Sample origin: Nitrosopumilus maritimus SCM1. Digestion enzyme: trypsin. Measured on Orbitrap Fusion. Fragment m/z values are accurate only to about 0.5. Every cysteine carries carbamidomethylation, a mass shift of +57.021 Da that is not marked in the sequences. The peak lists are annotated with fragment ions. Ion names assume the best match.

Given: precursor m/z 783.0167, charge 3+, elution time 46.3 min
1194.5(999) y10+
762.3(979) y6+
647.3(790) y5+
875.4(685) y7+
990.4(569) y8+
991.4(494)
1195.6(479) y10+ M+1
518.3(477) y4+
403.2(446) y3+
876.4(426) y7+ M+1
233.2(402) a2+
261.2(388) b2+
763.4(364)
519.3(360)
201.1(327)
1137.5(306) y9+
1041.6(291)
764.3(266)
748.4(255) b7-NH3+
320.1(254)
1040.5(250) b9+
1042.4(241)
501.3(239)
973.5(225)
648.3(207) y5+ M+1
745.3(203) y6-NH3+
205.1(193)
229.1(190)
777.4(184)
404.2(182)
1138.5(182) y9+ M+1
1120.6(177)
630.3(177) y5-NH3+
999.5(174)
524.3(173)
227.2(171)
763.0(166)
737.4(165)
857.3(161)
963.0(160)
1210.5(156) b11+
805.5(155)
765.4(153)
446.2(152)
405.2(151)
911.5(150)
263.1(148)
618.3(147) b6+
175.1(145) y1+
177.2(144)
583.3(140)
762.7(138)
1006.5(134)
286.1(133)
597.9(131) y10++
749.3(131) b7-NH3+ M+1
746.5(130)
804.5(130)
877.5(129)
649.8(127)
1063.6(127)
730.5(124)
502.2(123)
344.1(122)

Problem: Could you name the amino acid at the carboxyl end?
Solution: It is arginine (R).

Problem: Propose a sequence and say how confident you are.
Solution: FLVGSNFCDIGFDLDEDNNR
Confidence: very strong
Alternative assignments: n/a

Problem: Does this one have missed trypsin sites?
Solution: No missed sites.